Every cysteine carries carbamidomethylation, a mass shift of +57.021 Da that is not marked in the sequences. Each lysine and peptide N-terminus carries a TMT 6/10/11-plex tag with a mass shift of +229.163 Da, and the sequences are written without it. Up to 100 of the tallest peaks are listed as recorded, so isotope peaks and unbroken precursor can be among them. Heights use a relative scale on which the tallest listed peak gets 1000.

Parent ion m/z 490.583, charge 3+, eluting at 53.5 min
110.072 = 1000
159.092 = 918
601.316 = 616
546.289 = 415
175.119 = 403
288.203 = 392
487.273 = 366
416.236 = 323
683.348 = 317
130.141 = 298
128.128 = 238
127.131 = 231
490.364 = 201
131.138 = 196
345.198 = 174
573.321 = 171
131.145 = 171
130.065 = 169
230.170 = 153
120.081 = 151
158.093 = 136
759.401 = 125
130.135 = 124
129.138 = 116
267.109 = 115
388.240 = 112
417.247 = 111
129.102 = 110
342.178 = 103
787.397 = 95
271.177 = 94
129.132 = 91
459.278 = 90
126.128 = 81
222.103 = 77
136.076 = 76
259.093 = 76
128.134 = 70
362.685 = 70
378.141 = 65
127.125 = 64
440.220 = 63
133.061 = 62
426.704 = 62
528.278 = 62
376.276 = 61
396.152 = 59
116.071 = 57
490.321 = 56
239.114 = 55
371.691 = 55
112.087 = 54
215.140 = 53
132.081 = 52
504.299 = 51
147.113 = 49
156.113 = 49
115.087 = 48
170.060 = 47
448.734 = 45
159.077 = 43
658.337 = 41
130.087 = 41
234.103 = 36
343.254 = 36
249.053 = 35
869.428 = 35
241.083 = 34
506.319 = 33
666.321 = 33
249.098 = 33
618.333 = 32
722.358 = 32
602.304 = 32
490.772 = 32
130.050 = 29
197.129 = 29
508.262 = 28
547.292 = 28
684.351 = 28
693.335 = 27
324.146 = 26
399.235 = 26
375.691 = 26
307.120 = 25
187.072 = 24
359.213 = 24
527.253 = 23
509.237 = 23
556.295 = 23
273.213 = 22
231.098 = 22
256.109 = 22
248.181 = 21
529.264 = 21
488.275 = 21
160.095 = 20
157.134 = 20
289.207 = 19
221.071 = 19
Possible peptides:
* DAANWHEEIR - very strong, 99%
Elemental formula: C61[13C]4H97N18[15N]O20
Calculated mass: 1468.7262 Da
Matched intensity: 79%
Neutral mass: 1468.727 Da
Order taken from the database: none
Explained peaks:
m/z 175.12: y1
m/z 288.20: y2
m/z 417.25: y3
m/z 546.29: y4
m/z 683.35: y5
m/z 342.18: y5++
m/z 869.43: y6
m/z 345.20: b1
m/z 416.24: b2
m/z 487.27: b3
m/z 601.32: b4
m/z 787.40: b5
m/z 527.25: b7++
m/z 158.09: y1-NH3
m/z 271.18: y2-NH3
m/z 399.24: y3-H2O
m/z 528.28: y4-H2O
m/z 529.26: y4-NH3
m/z 666.32: y5-NH3
m/z 426.70: y6-NH3++
m/z 388.24: a2
m/z 459.28: a3
m/z 573.32: a4
m/z 759.40: a5
m/z 231.10: int(EE-CO)
m/z 239.11: int(HE-CO)
m/z 241.08: int(EE-H2O)
m/z 249.10: int(HE-H2O)
m/z 259.09: int(EE)
m/z 267.11: int(HE)
m/z 324.15: int(WH)
m/z 378.14: int(HEE-H2O)
m/z 396.15: int(HEE)
m/z 509.24: int(HEEI)
m/z 110.07: imm H
m/z 112.09: imm R-NH3
m/z 159.09: imm W
m/z 230.17: cleaved tag
m/z 126.13: tag reporter
m/z 127.13: tag reporter
m/z 127.13: tag reporter
m/z 128.13: tag reporter
m/z 128.13: tag reporter
m/z 129.13: tag reporter
m/z 129.14: tag reporter
m/z 130.14: tag reporter
m/z 130.14: tag reporter
m/z 131.14: tag reporter
m/z 131.15: tag reporter
m/z 160.10: imm W iso1
m/z 289.21: y2 iso1
m/z 488.28: b3 iso1
m/z 547.29: y4 iso1
m/z 684.35: y5 iso1

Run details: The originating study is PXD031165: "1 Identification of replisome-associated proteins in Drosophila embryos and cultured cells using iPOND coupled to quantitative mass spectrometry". The biological material was derived from Drosophila melanogaster. Sample conditions: extract: iPOND streptavidin pull-down of EdU-labelled nascent chromatin; multiplexed conditions: EdU pulse and thymidine chase replicates. Protease used: trypsin. Fragmentation: HCD.